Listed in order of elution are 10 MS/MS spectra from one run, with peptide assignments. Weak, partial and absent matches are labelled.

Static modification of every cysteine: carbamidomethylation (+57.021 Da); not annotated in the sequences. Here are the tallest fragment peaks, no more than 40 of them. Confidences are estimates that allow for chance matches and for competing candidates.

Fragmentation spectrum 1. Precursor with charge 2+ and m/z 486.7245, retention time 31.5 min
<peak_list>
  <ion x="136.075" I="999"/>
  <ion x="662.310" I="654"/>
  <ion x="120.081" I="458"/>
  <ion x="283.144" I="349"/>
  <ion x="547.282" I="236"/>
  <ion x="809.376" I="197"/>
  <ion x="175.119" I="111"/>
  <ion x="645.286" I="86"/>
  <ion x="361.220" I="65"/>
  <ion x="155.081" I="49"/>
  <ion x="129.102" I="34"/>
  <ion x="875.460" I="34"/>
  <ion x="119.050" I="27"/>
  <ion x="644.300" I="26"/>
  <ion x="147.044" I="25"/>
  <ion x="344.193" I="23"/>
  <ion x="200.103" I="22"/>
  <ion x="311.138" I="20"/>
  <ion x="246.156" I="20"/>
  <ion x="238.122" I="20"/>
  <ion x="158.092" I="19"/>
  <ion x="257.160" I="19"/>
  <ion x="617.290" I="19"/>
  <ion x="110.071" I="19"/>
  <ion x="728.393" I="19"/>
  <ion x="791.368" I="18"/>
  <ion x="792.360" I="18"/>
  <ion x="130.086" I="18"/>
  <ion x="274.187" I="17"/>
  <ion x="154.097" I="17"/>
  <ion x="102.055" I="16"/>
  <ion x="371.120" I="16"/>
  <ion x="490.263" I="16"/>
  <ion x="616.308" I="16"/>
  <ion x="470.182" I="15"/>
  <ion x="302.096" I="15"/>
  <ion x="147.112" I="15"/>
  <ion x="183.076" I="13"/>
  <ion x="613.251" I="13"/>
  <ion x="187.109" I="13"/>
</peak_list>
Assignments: 175.12 is y1, 274.19 is y2, 361.22 is y3, 490.26 is y4, 547.28 is y5, 662.31 is y6, 809.38 is y7, 311.14 is b2, 158.09 is y1-NH3, 257.16 is y2-NH3, 344.19 is y3-NH3, 644.30 is y6-H2O, 645.29 is y6-NH3, 791.37 is y7-H2O, 283.14 is a2, 187.11 is int. SV, 302.10 is int. N[Deamidated]GE, 102.06 is imm. E, 120.08 is imm. F, 136.08 is imm. Y
ID: YFN[Deamidated]GESVR - 99%
Modified residues: deamidation on N3
Explained intensity: 89%

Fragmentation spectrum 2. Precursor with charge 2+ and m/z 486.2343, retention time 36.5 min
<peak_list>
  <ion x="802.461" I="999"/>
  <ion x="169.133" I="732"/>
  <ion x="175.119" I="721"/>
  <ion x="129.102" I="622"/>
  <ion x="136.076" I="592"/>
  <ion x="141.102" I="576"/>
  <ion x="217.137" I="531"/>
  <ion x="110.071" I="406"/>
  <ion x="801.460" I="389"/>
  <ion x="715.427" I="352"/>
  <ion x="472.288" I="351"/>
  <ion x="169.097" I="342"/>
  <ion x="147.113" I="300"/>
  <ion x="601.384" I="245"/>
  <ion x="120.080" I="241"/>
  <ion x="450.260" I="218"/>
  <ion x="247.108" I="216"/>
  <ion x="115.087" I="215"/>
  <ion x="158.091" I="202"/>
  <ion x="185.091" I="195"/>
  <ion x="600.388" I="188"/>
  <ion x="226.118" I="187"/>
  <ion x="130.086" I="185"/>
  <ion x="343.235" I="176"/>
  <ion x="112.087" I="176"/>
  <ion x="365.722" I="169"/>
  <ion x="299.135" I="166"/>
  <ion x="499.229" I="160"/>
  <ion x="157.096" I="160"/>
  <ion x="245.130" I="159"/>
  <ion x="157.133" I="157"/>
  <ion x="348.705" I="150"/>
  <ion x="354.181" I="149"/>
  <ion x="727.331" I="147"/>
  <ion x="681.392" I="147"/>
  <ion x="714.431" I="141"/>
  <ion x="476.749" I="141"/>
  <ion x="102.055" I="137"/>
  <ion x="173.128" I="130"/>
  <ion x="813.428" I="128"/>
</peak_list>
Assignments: 499.23 is y5, 727.33 is y7, 245.13 is b2, 217.14 is a2, 110.07 is imm. H
ID: LMIDASHAN - 25%

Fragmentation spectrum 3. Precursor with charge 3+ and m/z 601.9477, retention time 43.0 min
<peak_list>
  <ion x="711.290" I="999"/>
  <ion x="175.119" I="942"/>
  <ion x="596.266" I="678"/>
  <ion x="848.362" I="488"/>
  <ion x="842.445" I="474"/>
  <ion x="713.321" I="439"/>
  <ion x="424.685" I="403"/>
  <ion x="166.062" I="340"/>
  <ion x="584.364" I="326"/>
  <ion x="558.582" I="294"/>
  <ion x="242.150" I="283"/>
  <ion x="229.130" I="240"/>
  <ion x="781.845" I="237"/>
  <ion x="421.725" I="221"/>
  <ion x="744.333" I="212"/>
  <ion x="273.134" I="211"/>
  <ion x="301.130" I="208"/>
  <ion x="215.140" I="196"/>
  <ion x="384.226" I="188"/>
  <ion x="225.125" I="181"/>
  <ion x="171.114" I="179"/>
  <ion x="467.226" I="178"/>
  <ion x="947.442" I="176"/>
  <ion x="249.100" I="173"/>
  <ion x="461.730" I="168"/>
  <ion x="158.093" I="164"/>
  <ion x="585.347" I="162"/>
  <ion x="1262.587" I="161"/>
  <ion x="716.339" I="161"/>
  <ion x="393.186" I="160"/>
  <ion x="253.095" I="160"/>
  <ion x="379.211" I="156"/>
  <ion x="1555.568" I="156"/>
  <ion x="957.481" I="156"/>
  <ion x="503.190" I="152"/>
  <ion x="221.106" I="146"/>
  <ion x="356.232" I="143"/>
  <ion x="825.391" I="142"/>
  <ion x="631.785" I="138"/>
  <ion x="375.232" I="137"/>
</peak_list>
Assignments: 175.12 is y1, 467.23 is y3, 596.27 is y4, 711.29 is y5, 848.36 is y6, 424.69 is y6^2, 1262.59 is y10, 631.79 is y10^2, 713.32 is y11^2, 781.85 is y12^2, 242.15 is b2, 379.21 is b3, 744.33 is b6, 158.09 is y1-NH3, 225.13 is b2-NH3, 716.34 is a6, 253.10 is int. HN[Deamidated], 273.13 is int. HY-CO, 301.13 is int. HY, 503.19 is int. HYSD
ID: IQHYSDLVHN[Deamidated]EYER - 99%
Modified residues: deamidation on N10
Explained intensity: 61%

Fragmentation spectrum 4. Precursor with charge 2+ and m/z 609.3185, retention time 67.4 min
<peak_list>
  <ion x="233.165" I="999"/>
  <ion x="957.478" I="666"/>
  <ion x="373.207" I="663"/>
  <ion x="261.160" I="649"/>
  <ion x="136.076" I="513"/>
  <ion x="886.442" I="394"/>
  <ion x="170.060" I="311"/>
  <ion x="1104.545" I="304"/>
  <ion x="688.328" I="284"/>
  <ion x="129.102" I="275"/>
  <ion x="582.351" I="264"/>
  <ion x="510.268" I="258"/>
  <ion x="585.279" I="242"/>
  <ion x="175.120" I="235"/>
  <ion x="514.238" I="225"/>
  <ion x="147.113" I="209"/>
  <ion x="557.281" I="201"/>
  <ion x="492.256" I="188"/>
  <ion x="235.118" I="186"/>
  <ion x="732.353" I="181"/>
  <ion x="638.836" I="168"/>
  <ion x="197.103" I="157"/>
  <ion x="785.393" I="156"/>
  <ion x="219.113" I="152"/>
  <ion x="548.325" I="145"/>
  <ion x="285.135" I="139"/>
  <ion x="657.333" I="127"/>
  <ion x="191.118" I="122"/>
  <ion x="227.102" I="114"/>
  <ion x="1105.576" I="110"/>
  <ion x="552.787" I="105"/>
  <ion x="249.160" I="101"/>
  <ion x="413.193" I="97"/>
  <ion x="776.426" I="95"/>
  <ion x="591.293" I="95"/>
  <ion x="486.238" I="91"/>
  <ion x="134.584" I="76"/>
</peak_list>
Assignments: 147.11 is y1, 373.21 is y3, 510.27 is y4, 657.33 is y5, 785.39 is y6, 886.44 is y7, 957.48 is y8, 1104.55 is y9, 261.16 is b2, 129.10 is y1-H2O, 492.26 is y4-H2O, 233.17 is a2, 191.12 is int. FA-CO, 219.11 is int. FA, 227.10 is int. PE, 235.12 is int. HP, 285.14 is int. FH, 413.19 is int. QFH, 514.24 is int. TQFH
ID: IFATQFHPEK - 99%
Modified residues: none
Explained intensity: 64%
Cleavage: one end was not made by the enzyme

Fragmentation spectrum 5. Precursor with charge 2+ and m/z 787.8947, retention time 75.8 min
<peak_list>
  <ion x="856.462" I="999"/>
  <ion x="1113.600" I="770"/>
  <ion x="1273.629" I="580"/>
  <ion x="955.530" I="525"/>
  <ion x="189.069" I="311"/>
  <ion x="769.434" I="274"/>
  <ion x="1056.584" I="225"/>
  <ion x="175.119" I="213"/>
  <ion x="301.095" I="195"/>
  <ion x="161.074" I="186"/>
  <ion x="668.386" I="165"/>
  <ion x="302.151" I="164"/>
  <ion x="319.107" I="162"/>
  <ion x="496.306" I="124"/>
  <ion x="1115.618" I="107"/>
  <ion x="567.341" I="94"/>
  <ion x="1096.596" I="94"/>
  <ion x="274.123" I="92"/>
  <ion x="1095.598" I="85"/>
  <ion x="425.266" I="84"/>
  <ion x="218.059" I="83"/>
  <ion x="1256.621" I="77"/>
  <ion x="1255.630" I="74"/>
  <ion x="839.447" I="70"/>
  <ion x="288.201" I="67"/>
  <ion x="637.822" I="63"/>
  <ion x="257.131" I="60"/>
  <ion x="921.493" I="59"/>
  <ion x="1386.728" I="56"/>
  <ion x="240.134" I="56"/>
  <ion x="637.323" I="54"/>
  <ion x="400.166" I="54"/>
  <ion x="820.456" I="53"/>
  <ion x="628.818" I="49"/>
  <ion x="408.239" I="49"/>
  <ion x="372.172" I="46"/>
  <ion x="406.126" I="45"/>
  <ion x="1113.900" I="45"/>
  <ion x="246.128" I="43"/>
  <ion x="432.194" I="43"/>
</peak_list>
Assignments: 175.12 is y1, 288.20 is y2, 425.27 is y3, 496.31 is y4, 567.34 is y5, 668.39 is y6, 769.43 is y7, 856.46 is y8, 955.53 is y9, 1056.58 is y10, 1113.60 is y11, 1273.63 is y12, 637.32 is y12^2, 1386.73 is y13, 189.07 is b2, 302.15 is b3, 408.24 is y3-NH3, 839.45 is y8-NH3, 1095.60 is y11-H2O, 1096.60 is y11-NH3, 1255.63 is y12-H2O, 1256.62 is y12-NH3, 628.82 is y12-NH3^2, 161.07 is a2, 218.06 is int. CG, 246.13 is int. IC-CO, 274.12 is int. IC, 301.10 is int. CGT-H2O, 319.11 is int. CGT, 432.19 is int. ICGT, 637.82 is y12^2 iso1
ID: GMICGTVSTTAAHLR - 99%
Modified residues: only the fixed ones
Explained intensity: 92%
Cleavage: one end was not made by the enzyme

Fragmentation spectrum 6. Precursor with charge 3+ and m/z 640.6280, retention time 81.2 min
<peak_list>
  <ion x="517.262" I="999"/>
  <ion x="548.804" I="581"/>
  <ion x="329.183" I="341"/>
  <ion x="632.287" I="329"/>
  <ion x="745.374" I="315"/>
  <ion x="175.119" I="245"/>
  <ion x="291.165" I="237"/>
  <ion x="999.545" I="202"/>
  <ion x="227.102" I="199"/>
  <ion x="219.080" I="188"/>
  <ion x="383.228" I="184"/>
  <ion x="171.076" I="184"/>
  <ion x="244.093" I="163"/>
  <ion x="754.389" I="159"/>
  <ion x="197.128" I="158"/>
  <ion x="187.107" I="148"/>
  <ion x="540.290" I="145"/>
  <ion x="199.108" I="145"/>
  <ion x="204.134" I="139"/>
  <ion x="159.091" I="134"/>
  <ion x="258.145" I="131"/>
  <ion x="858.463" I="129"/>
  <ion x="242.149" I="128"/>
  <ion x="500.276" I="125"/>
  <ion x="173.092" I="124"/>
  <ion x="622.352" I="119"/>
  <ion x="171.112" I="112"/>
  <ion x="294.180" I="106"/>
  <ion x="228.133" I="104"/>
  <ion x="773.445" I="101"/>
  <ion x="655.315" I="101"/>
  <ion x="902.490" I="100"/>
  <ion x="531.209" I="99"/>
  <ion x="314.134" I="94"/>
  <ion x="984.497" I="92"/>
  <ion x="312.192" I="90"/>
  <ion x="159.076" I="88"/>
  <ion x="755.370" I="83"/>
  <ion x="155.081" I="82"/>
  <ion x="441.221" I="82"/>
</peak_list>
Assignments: 204.13 is y2, 291.17 is y3, 517.26 is y5, 632.29 is y6, 745.37 is y7, 858.46 is y8, 173.09 is b2, 531.21 is b5, 187.11 is y2-NH3, 155.08 is b2-H2O, 244.09 is int. GGE, 314.13 is int. PES, 159.09 is imm. W
ID: TADNEWTGGEILDPESGK selected as M+1 - 90%
Modified residues: none
Explained intensity: 41%

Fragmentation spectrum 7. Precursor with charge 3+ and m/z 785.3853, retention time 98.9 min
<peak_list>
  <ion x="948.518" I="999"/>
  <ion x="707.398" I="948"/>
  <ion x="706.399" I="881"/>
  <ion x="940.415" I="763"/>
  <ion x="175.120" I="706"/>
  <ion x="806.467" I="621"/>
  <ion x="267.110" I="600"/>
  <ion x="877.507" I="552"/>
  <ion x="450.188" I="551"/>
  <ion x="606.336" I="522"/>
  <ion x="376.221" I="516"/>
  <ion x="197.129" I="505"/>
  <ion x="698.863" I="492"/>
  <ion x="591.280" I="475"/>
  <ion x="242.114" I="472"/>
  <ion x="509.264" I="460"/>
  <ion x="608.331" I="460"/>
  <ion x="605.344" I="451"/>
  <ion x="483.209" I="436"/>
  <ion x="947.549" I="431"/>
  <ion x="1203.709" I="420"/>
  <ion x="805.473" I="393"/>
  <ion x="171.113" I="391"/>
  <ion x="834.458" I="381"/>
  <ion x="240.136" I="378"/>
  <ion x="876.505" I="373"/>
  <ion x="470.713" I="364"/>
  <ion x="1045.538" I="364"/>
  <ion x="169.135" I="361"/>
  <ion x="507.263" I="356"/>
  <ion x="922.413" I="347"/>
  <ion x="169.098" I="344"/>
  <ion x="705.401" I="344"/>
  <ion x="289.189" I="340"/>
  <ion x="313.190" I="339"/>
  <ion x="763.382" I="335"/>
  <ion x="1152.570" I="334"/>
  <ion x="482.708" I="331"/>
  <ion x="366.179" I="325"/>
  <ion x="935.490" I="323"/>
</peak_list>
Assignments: 175.12 is y1, 605.34 is y5, 706.40 is y6, 834.46 is y7, 948.52 is y8, 763.38 is b8, 366.18 is b5-H2O, 707.40 is y6 iso1
ID: GTPGALHEDEDVALNQTLSMVR selected as M+1 - 60%

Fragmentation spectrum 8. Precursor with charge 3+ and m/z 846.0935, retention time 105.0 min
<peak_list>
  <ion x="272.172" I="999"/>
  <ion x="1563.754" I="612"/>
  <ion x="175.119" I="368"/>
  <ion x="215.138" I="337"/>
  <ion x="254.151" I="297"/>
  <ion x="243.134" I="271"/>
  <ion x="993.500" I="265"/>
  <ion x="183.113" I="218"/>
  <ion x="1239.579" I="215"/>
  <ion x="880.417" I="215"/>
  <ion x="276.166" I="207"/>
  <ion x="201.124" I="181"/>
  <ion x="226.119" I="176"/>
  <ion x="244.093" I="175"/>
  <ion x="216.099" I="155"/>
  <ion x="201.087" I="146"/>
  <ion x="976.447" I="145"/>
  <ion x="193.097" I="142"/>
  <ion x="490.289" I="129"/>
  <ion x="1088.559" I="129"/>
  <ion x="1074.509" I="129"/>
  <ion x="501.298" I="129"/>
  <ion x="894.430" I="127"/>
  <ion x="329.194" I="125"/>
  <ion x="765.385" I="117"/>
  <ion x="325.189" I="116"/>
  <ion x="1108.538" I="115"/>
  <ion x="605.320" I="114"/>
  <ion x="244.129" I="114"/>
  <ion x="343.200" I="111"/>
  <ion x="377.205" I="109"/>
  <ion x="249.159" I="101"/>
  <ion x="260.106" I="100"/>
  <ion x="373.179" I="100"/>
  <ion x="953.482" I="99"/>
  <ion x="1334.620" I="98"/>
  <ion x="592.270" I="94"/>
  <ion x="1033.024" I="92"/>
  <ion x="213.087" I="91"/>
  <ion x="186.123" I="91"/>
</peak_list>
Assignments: 175.12 is y1, 765.39 is y6, 894.43 is y7, 993.50 is y8, 1108.54 is y9, 1239.58 is y10, 1563.75 is y13, 201.12 is b2, 343.20 is b4, 183.11 is b2-H2O, 254.15 is b3-H2O, 325.19 is b4-H2O, 226.12 is int. TAA-H2O, 244.13 is int. TAA, 260.11 is int. MAG
ID: VTAAEMAGLKPQVMDVEEYAVQR selected as M+1 - 90%
Modified residues: none
Explained intensity: 41%

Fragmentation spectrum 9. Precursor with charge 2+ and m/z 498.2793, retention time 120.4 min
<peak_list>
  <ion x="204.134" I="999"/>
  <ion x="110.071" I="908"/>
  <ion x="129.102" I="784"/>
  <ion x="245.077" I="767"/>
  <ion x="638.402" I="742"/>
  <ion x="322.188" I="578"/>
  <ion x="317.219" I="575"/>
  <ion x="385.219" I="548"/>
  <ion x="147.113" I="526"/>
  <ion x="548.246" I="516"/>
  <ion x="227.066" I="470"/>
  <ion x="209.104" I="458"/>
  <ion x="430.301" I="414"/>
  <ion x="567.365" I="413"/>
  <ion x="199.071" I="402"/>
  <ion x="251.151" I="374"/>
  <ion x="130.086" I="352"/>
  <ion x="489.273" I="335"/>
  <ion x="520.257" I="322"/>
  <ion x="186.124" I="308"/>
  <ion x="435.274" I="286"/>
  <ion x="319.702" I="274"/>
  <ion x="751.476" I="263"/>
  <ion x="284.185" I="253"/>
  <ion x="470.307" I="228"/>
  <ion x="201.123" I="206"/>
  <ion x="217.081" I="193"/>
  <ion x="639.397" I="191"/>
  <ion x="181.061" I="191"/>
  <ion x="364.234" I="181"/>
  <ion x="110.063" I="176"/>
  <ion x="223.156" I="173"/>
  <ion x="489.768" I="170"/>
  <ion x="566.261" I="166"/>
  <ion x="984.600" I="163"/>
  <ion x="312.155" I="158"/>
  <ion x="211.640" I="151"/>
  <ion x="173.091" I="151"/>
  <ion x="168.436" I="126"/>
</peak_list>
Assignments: 147.11 is y1, 204.13 is y2, 317.22 is y3, 430.30 is y4, 567.37 is y5, 284.19 is y5^2, 638.40 is y6, 319.70 is y6^2, 751.48 is y7, 245.08 is b2, 566.26 is b5, 129.10 is y1-H2O, 130.09 is y1-NH3, 186.12 is y2-H2O, 227.07 is b2-H2O, 548.25 is b5-H2O, 217.08 is a2, 489.27 is precursor-H2O^2, 489.77 is precursor-NH3^2, 209.10 is int. AH, 223.16 is int. HL-CO, 251.15 is int. HL, 322.19 is int. IAH, 364.23 is int. HLL, 435.27 is int. IAHL, 110.07 is imm. H
ID: EDIAHLLGK - 99%
Modified residues: none
Explained intensity: 79%
Cleavage: one end was not made by the enzyme

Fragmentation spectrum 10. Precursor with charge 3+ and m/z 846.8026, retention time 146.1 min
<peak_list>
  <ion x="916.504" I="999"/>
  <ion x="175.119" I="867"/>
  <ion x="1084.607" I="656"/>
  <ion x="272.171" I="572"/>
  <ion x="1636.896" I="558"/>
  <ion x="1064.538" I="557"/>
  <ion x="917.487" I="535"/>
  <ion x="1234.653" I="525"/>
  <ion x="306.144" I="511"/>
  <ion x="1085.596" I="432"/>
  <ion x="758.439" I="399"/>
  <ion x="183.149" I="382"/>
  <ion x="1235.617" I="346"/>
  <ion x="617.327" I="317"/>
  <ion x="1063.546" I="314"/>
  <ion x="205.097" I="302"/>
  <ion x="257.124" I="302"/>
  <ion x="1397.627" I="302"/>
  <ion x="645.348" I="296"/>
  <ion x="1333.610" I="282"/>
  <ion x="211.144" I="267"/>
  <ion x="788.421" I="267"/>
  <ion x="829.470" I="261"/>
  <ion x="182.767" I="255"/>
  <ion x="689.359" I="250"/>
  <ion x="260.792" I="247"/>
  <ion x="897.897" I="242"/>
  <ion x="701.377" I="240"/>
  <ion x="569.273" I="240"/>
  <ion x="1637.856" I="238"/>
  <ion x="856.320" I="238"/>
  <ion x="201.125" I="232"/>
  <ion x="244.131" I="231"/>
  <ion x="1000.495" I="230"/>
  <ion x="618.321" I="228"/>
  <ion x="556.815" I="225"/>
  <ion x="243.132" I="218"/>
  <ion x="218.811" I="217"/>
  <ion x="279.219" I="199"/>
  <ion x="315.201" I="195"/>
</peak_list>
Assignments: 175.12 is y1, 645.35 is y5, 758.44 is y6, 829.47 is y7, 916.50 is y8, 1084.61 is y10, 1636.90 is y15, 205.10 is b2, 306.14 is b3, 257.12 is int. NAA
ID: FGTLNAAVKPLLDNPASAILEIDR - 90%
Modified residues: none
Explained intensity: 36%
Cleavage: one end was not made by the enzyme

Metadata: This one is from Cupriavidus metallidurans CH34. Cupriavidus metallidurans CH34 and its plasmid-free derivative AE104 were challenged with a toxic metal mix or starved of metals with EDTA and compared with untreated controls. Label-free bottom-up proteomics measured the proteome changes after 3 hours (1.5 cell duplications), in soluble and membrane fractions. The sample: medium: Tris-buffered mineral salt medium with sodium gluconate. Protein digestion was performed with trypsin. Mass spectrometer: Orbitrap Exploris 480. Fragmentation method: HCD.